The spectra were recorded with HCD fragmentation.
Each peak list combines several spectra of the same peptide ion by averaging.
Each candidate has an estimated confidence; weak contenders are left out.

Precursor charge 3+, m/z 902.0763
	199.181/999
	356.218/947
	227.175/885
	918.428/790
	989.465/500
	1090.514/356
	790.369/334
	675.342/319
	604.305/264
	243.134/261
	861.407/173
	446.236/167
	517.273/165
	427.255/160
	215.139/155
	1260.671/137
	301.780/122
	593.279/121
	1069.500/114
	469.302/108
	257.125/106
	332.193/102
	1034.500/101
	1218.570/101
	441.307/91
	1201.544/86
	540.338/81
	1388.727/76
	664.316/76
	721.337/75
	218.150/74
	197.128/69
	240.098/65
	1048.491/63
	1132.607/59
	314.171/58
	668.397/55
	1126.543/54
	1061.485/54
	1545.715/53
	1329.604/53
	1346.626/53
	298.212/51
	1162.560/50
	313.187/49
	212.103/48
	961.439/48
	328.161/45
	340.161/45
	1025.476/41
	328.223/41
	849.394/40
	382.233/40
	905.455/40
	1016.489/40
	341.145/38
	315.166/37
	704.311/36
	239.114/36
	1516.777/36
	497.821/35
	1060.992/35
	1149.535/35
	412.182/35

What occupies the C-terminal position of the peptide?
Lysine, i.e. K.

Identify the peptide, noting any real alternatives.
- LMEIAQQQH(ph)AQQQTAGADASANNAK, confident

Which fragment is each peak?
y2 218.150
int. IAQ 313.187
int. EIA 314.171
y3-17 315.166
int. AQQ 328.161
y3 332.193
y4 446.236
y5 517.273
y6 604.305
y7 675.342
y8 790.369
y9 861.407
y10 918.428
y11 989.465
y12 1090.514
y13-17 1201.544
y13 1218.570
y14-17 1329.604
y14 1346.626
y16 1545.715

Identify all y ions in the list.
y2, y3, y4, y5, y6, y7, y8, y9, y10, y11, y12, y13, y14 and y16.

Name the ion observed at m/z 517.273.
m/z: 517.273 | Ion: y5 | Description: the last 5 residues (ANNAK), charge 1+